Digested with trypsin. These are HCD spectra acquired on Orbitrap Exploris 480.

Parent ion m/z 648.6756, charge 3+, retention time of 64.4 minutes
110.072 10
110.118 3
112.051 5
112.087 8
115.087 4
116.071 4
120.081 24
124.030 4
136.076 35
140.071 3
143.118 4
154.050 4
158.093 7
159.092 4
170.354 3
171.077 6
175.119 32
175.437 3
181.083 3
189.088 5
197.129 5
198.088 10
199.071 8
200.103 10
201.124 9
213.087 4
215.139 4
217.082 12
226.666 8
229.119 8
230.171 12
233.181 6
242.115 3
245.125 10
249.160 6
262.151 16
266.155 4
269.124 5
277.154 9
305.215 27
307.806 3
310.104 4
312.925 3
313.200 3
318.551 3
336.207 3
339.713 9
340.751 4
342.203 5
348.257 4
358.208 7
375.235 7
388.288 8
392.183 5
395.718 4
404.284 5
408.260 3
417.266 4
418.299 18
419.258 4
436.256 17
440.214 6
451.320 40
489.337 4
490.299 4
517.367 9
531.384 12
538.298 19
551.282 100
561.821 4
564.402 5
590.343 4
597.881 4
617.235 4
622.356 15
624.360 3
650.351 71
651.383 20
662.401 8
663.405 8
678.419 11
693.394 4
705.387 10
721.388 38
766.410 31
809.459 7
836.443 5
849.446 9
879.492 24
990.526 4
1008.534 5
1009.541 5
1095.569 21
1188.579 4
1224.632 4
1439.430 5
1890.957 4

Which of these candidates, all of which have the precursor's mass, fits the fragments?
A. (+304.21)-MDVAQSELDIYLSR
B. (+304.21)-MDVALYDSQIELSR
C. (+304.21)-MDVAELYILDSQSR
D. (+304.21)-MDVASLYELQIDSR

A; (+304.21)-MDVAQSELDIYLSR. b and y ions matched: 14 for A, 7 for B, 6 for C and 6 for D.

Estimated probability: 99%
Fragment assignments:
112.087: imm. R-NH3
136.076: imm. Y
158.093: y1-NH3
175.119: y1
189.088: internal-SE-CO
199.071: internal-SE-H2O
200.103: internal-AQ
201.124: internal-LS
217.082: internal-SE
229.119: internal-LD
245.125: y2-NH3
249.160: internal-IY-CO
262.151: y2
277.154: internal-IY
305.215: cleaved tag
342.203: internal-LDI
358.208: y3-NH3
375.235: y3
392.183: internal-DIY
408.260: a1
436.256: b1
538.298: y4
551.282: b2
622.356: a3
650.351: b3
651.383: y5
693.394: a4
721.388: b4
766.410: y6
849.446: b5
879.492: y7
990.526: y8-H2O
1008.534: y8
1009.541: y8 isotope
1095.569: y9